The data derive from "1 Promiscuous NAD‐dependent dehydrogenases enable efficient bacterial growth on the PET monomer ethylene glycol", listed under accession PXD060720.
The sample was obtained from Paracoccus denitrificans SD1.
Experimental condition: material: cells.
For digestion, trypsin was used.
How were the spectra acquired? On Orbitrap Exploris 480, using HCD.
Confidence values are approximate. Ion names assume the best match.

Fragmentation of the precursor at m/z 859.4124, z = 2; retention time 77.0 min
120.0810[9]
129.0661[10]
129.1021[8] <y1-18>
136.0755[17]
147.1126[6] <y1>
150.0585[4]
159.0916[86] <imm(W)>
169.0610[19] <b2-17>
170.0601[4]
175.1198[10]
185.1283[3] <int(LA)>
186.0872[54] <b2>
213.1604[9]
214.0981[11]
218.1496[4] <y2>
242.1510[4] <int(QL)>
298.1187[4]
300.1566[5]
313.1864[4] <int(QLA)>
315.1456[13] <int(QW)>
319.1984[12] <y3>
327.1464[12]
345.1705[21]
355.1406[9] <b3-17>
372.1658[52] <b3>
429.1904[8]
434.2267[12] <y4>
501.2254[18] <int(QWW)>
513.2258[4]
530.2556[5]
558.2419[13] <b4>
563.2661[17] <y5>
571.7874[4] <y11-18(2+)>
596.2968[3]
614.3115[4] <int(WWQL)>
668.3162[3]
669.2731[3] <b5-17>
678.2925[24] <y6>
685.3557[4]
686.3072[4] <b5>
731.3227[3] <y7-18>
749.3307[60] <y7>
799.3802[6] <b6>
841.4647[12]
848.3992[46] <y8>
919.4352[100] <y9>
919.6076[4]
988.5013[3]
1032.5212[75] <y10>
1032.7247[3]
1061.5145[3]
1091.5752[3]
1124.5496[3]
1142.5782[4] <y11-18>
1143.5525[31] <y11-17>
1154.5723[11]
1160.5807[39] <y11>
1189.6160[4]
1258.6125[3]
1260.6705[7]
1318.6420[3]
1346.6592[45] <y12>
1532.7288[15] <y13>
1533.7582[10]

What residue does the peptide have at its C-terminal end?
Lysine, K.

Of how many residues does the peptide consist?
It has 15 residues.

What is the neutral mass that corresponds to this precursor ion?
Using (m/z − 1.00728) × 2, the mass is 1716.810 Da.

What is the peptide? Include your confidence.
* GQWWQLAVADEDTAK | 99%

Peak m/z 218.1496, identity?
At m/z 218.1496: y2, corresponding to the last 2 residues (AK), charge 1+.

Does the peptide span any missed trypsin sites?
Missed cleavages: none.

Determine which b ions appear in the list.
b2, b3, b4, b5 and b6.